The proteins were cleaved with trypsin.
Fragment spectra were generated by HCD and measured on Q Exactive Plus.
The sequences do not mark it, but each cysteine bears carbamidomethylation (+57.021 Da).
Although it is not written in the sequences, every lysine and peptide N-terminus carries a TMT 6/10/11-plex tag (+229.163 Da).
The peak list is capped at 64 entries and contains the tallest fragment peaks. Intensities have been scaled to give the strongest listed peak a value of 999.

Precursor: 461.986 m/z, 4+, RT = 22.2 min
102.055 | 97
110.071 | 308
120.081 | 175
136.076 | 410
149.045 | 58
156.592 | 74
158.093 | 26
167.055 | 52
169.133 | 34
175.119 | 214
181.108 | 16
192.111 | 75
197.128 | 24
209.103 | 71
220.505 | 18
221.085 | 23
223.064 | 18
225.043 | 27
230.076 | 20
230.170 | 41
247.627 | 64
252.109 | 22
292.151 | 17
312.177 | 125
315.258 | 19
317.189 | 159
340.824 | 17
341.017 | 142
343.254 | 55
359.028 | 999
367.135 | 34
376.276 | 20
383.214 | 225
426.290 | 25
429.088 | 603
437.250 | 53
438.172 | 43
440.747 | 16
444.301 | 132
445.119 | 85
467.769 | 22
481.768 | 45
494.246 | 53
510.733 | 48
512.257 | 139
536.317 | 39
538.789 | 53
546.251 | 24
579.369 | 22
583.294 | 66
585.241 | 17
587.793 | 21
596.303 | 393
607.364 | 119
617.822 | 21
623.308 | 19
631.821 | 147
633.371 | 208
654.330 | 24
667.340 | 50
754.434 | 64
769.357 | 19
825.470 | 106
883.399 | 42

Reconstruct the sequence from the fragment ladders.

The precursor, m/z 461.986 with charge state 4+, has neutral mass 1843.915 Da.

y series from the C-terminal end, starting value H2O + H+ (19.018):
y1 175.119: +156.101 = R
y2 312.177: +137.058 = H
y3 383.214: +71.037 = A
y4 512.257: +129.043 = E
y5 583.294: +71.037 = A
y6 654.330: +71.036 = A
y7 769.357: +115.027 = D
y8 883.399: +114.042 = N
Going from the last y ion to the whole peptide (MH+): 961.52 = an unresolved gap

Beginning at a proton (1.007), read the b ions from the N-terminus:
b1 343.254: +342.247 = L/I with the terminal +229.16
b2 444.301: +101.047 = T
b3 607.364: +163.063 = Y
b4 754.434: +147.070 = F
b5 825.470: +71.036 = A

The complement of y 883.399 lies 137.06 from b 825.470: H

Answer: the peptide is ITYFAHNDAAEAHR, with calculated mass 1843.917 Da. Telling L from I takes more than these masses.

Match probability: 99%
Ions assigned: 175.119 -> y1; 312.177 -> y2; 156.592 -> y2++; 383.214 -> y3; 192.111 -> y3++; 512.257 -> y4; 583.294 -> y5; 292.151 -> y5++; 654.330 -> y6; 769.357 -> y7; 883.399 -> y8; 510.733 -> y9++; 340.824 -> y9+++; 546.251 -> y10++; 343.254 -> b1; 444.301 -> b2; 607.364 -> b3; 754.434 -> b4; 825.470 -> b5; 481.768 -> b6++; 538.789 -> b7++; 596.303 -> b8++; 631.821 -> b9++; 667.340 -> b10++; 158.093 -> y1-NH3; 494.246 -> y4-H2O; 247.627 -> y4-H2O++; 426.290 -> b2-H2O; 587.793 -> b8-NH3++; 623.308 -> b9-NH3++; 315.258 -> a1; 579.369 -> a3; 181.108 -> int. AH-CO; 209.103 -> int. AH; 230.076 -> int. ND; 252.109 -> int. HN; 367.135 -> int. HND; 438.172 -> int. AHND; 102.055 -> imm(E); 110.071 -> imm(H); 120.081 -> imm(F); 136.076 -> imm(Y); 230.170 -> cleaved tag